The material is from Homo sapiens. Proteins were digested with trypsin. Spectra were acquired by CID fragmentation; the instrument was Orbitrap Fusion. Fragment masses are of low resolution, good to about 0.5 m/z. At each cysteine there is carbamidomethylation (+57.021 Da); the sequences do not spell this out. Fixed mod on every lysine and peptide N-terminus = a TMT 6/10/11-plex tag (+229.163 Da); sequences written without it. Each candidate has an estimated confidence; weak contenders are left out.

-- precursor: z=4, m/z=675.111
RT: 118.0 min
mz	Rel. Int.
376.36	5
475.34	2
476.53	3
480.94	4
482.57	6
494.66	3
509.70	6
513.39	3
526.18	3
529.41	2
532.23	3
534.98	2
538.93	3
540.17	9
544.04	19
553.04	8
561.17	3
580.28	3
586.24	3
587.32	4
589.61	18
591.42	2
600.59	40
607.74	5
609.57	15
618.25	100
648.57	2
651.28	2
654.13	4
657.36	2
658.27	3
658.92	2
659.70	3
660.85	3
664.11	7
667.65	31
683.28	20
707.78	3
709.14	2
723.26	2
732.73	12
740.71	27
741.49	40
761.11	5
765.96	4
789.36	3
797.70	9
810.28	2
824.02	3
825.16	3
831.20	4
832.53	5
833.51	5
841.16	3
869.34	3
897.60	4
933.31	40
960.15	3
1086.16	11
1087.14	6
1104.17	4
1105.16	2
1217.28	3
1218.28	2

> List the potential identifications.
EVEDEEGSLFVGVDTIHVHK
Estimated confidence: confident, 99%
Alternatives: n/a

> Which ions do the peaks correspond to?
y1 at 376.36; y2 at 513.39; y7++ at 540.17; b3 at 587.32; y8++ at 589.61; b9++ at 609.57; y9++ at 618.25; y10++ at 667.65; b10++ at 683.28; b11++ or y11-NH3++ at 732.73; y11++ at 740.71; y12++ at 797.70; y13++ at 841.16

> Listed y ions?
y1, y2, y7, y8, y9, y10, y11, y12 and y13.